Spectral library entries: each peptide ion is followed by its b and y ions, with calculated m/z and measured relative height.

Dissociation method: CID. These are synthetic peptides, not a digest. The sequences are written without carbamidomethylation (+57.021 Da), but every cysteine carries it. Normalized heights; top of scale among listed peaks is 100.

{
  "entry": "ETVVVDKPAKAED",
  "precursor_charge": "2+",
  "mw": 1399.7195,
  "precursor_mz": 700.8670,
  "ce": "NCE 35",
  "peakList": [[231.10, 4, "b2"], [263.09, 2, "y2"], [330.17, 20, "b3"], [334.12, 5, "y3"], [379.71, 1, "y7^2+"], [429.23, 29, "b4"], [437.22, 2, "y8^2+"], [462.22, 9, "y4"], [470.26, 5, "b9^2+"], [486.75, 9, "y9^2+"], [528.30, 10, "b5"], [533.26, 3, "y5"], [534.31, 2, "b10^2+"], [536.29, 31, "y10^2+"], [569.83, 13, "b11^2+"], [585.82, 59, "y11^2+"], [630.31, 59, "y6"], [634.35, 82, "b12^2+"], [636.35, 19, "y12^2+"], [643.33, 56, "b6"], [758.40, 73, "y7"], [771.42, 7, "b7"], [868.48, 1, "b8"], [873.43, 86, "y8"], [939.51, 14, "b9"], [972.50, 100, "y9"], [1067.61, 30, "b10"], [1071.57, 44, "y10"], [1138.65, 8, "b11"], [1170.64, 6, "y11"], [1271.68, 1, "y12"]]
}

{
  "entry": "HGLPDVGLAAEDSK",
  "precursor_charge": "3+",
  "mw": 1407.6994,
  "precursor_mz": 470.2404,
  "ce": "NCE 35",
  "peakList": [[147.11, 1, "y1"], [175.09, 1, "y3^2+"], [195.09, 1, "b2"], [234.14, 3, "y2"], [275.13, 1, "y5^2+"], [308.17, 1, "b3"], [310.65, 8, "y6^2+"], [338.67, 9, "b7^2+"], [349.17, 4, "y3"], [367.19, 9, "y7^2+"], [395.22, 73, "b8^2+"], [395.70, 73, "y8^2+"], [405.22, 1, "b4"], [430.73, 100, "b9^2+"], [445.23, 2, "y9^2+"], [478.21, 12, "y4"], [502.75, 1, "y10^2+"], [520.25, 5, "b5"], [549.25, 54, "y5"], [551.27, 1, "y11^2+"], [588.29, 2, "b12^2+"], [619.32, 8, "b6"], [620.29, 49, "y6"], [631.80, 4, "b13^2+"], [636.33, 1, "y13^2+"], [676.34, 33, "b7"], [733.37, 3, "y7"], [789.43, 8, "b8"], [790.39, 7, "y8"], [860.46, 1, "b9"], [889.46, 1, "y9"], [931.50, 1, "b10"]]
}

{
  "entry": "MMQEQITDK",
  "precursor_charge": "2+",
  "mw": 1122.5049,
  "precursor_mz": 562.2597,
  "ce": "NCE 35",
  "peakList": [[238.64, 1, "y4^2+"], [262.14, 8, "y2"], [263.09, 20, "b2"], [302.67, 1, "y5^2+"], [363.19, 29, "y3"], [391.15, 11, "b3"], [431.22, 19, "y7^2+"], [476.27, 13, "y4"], [496.74, 22, "y8^2+"], [520.19, 9, "b4"], [604.33, 16, "y5"], [648.25, 7, "b5"], [733.37, 44, "y6"], [761.33, 14, "b6"], [861.43, 100, "y7"], [862.38, 38, "b7"], [977.41, 5, "b8"], [992.47, 18, "y8"]]
}

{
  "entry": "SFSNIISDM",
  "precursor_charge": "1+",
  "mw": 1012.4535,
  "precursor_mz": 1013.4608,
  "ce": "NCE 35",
  "peakList": [[322.14, 1, "b3"], [352.12, 1, "y3"], [436.18, 6, "b4"], [465.20, 7, "y4"], [549.27, 95, "b5"], [578.29, 8, "y5"], [662.35, 100, "b6"], [692.33, 6, "y6"], [749.38, 30, "b7"], [779.36, 13, "y7"], [864.41, 87, "b8"], [926.43, 1, "y8"]]
}

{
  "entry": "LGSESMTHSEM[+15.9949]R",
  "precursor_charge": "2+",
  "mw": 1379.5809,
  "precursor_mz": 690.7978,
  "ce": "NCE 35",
  "peakList": [[258.14, 29, "b3"], [322.15, 44, "y2"], [387.19, 11, "b4"], [388.67, 4, "y6^2+"], [422.19, 2, "b8^2+"], [451.20, 12, "y3"], [454.19, 6, "y7^2+"], [465.70, 3, "b9^2+"], [474.22, 24, "b5"], [497.71, 30, "y8^2+"], [530.22, 4, "b10^2+"], [538.23, 95, "y4"], [562.23, 15, "y9^2+"], [603.74, 10, "b11^2+"], [605.26, 2, "b6"], [605.74, 44, "y10^2+"], [634.26, 33, "y11^2+"], [675.29, 100, "y5"], [706.31, 3, "b7"], [776.34, 78, "y6"], [843.37, 59, "b8"], [907.38, 58, "y7"], [930.40, 37, "b9"], [994.41, 84, "y8"], [1059.44, 67, "b10"], [1206.48, 9, "b11"], [1210.48, 3, "y10"]]
}

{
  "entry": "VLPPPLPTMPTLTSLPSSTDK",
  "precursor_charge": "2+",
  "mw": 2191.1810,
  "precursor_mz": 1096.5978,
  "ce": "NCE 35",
  "peakList": [[310.21, 1, "b3"], [363.19, 1, "y3"], [407.27, 1, "b4"], [450.22, 1, "y4"], [504.32, 1, "b5"], [524.78, 1, "y10^2+"], [537.25, 1, "y5"], [575.30, 1, "y11^2+"], [617.40, 1, "b6"], [634.30, 1, "y6"], [689.35, 1, "y13^2+"], [714.45, 1, "b7"], [739.87, 1, "y14^2+"], [747.39, 1, "y7"], [788.40, 1, "y15^2+"], [815.50, 1, "b8"], [834.42, 1, "y8"], [844.94, 1, "y16^2+"], [893.47, 1, "y17^2+"], [935.47, 1, "y9"], [942.00, 2, "y18^2+"], [946.54, 1, "b9"], [990.52, 100, "y19^2+"], [1043.60, 1, "b10"], [1047.06, 1, "y20^2+"], [1048.55, 1, "y10"], [1144.64, 1, "b11"], [1149.60, 1, "y11"], [1246.65, 1, "y12"], [1257.73, 1, "b12"], [1358.78, 1, "b13"], [1377.69, 1, "y13"], [1445.81, 1, "b14"], [1478.74, 1, "y14"], [1558.89, 1, "b15"], [1575.79, 1, "y15"], [1655.94, 1, "b16"], [1688.88, 1, "y16"], [1785.93, 1, "y17"], [1830.01, 1, "b18"], [1882.98, 1, "y18"], [1931.06, 1, "b19"], [1980.04, 1, "y19"]]
}

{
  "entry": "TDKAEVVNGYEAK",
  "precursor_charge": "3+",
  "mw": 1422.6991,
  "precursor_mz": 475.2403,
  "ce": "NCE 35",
  "peakList": [[147.11, 1, "y1"], [173.09, 1, "b3^2+"], [174.10, 1, "y3^2+"], [217.08, 3, "b2"], [218.15, 10, "y2"], [255.63, 1, "y4^2+"], [273.13, 1, "b5^2+"], [284.14, 1, "y5^2+"], [322.67, 32, "b6^2+"], [341.16, 32, "y6^2+"], [345.18, 3, "b3"], [347.19, 4, "y3"], [372.20, 57, "b7^2+"], [390.70, 25, "y7^2+"], [416.21, 1, "b4"], [429.22, 22, "b8^2+"], [440.23, 5, "y8^2+"], [457.73, 7, "b9^2+"], [504.75, 1, "y9^2+"], [510.26, 10, "y4"], [539.26, 2, "b10^2+"], [540.27, 2, "y10^2+"], [545.26, 15, "b5"], [567.28, 42, "y5"], [604.32, 17, "y11^2+"], [639.30, 3, "b12^2+"], [644.33, 94, "b6"], [661.83, 2, "y12^2+"], [681.32, 100, "y6"], [743.39, 29, "b7"], [780.39, 7, "y7"], [857.44, 1, "b8"], [879.46, 1, "y8"], [914.46, 1, "b9"], [1008.50, 1, "y9"], [1077.52, 1, "b10"]]
}

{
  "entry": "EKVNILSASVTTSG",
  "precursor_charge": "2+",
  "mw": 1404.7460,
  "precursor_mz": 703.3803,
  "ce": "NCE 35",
  "peakList": [[258.14, 3, "b2"], [264.12, 13, "y3"], [357.21, 7, "b3"], [365.17, 35, "y4"], [428.25, 12, "b8^2+"], [464.24, 15, "y5"], [471.26, 7, "b4"], [521.30, 2, "b10^2+"], [551.27, 54, "y6"], [571.82, 9, "b11^2+"], [584.34, 45, "b5"], [622.30, 59, "y7"], [622.35, 59, "b12^2+"], [638.86, 21, "y13^2+"], [665.86, 38, "b13^2+"], [697.42, 4, "b6"], [709.34, 7, "y8"], [784.46, 37, "b7"], [822.42, 100, "y9"], [855.49, 72, "b8"], [935.50, 11, "y10"], [942.53, 29, "b9"], [1041.59, 75, "b10"], [1049.55, 7, "y11"], [1142.64, 46, "b11"], [1148.62, 8, "y12"], [1243.69, 11, "b12"], [1276.71, 1, "y13"]]
}

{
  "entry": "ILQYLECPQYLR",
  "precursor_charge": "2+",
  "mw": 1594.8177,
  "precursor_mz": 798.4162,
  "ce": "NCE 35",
  "peakList": [[227.18, 1, "b2"], [288.20, 10, "y2"], [355.23, 13, "b3"], [418.71, 1, "y6^2+"], [451.27, 12, "y3"], [483.23, 4, "y7^2+"], [518.30, 17, "b4"], [579.32, 4, "y4"], [621.30, 2, "y9^2+"], [631.38, 35, "b5"], [676.38, 100, "y5"], [685.33, 48, "y10^2+"], [741.87, 4, "y11^2+"], [760.42, 47, "b6"], [836.41, 89, "y6"], [920.45, 37, "b7"], [965.45, 87, "y7"], [1017.51, 1, "b8"], [1078.54, 34, "y8"], [1145.57, 9, "b9"], [1241.60, 33, "y9"], [1308.63, 11, "b10"], [1369.66, 4, "y10"], [1421.71, 11, "b11"]]
}

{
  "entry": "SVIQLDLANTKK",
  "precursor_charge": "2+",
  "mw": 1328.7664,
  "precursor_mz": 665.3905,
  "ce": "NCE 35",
  "peakList": [[187.11, 1, "b2"], [275.21, 3, "y2"], [300.19, 7, "b3"], [376.26, 5, "y3"], [395.23, 1, "y7^2+"], [428.25, 9, "b4"], [490.30, 18, "y4"], [515.80, 16, "y9^2+"], [541.33, 10, "b5"], [561.34, 20, "y5"], [572.34, 100, "y10^2+"], [592.34, 1, "b11^2+"], [621.87, 6, "y11^2+"], [656.36, 46, "b6"], [674.42, 40, "y6"], [769.45, 3, "b7"], [789.45, 62, "y7"], [840.48, 5, "b8"], [902.53, 58, "y8"], [954.53, 2, "b9"], [1030.59, 36, "y9"], [1055.57, 5, "b10"], [1143.67, 14, "y10"], [1183.67, 3, "b11"]]
}